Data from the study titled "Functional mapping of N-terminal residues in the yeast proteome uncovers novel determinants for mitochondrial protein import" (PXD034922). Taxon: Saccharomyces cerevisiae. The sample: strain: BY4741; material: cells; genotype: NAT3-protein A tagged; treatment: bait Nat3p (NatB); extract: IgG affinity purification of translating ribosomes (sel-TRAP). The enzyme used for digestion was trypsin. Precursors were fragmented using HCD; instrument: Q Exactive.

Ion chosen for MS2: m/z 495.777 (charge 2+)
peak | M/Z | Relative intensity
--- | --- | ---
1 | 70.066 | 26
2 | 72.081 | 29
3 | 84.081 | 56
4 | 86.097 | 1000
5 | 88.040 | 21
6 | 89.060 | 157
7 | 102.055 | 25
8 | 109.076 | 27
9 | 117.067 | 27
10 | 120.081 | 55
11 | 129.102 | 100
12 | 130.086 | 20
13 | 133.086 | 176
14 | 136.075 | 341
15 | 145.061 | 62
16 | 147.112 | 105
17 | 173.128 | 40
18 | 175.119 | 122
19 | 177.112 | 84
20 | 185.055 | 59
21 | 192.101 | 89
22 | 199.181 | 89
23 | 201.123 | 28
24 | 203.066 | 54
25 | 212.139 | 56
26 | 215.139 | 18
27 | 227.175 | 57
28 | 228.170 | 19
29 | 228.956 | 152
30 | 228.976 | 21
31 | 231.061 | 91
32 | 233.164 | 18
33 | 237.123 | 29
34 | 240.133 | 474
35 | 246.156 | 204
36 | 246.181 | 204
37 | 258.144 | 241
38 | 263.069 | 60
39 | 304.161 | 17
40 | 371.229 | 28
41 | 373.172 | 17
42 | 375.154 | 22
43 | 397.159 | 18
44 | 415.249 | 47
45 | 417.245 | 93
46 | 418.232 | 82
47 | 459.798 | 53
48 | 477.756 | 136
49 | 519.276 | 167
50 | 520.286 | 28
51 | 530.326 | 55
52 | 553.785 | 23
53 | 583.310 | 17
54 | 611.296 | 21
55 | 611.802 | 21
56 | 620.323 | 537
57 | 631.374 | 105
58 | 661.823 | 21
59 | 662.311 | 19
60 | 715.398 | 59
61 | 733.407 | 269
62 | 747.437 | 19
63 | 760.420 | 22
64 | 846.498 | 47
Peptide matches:
#1 GSLLTTGDVK (prob. 0.99)
Elemental formula: C42H75N11O16; Calculated mass: 989.5393 Da; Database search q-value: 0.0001; Protein: Target of rapamycin complex 1 subunit KOG1 (KOG1, P38873); Neutral mass: 989.539 Da
Ions assigned: 72.081 -> imm. V, 84.081 -> imm. K-NH3, 86.097 -> imm. L/I, 88.040 -> imm. D, 117.067 -> a2+, 129.102 -> y1-H2O+, 130.086 -> y1-NH3+, 145.061 -> b2+, 147.112 -> y1+, 173.128 -> int. SL-CO, 199.181 -> int. LL-CO, 201.123 -> int. SL, 215.139 -> int. LT, 227.175 -> int. LL, 228.170 -> y2-H2O+, 240.133 -> b3-H2O+, 246.181 -> y2+, 258.144 -> b3+, 371.229 -> b4+, 373.172 -> int. TGDV, 375.154 -> int. TTGD, 418.232 -> y4+, 519.276 -> y5+, 620.323 -> y6+, 715.398 -> y7-H2O+, 733.407 -> y7+, 846.498 -> y8+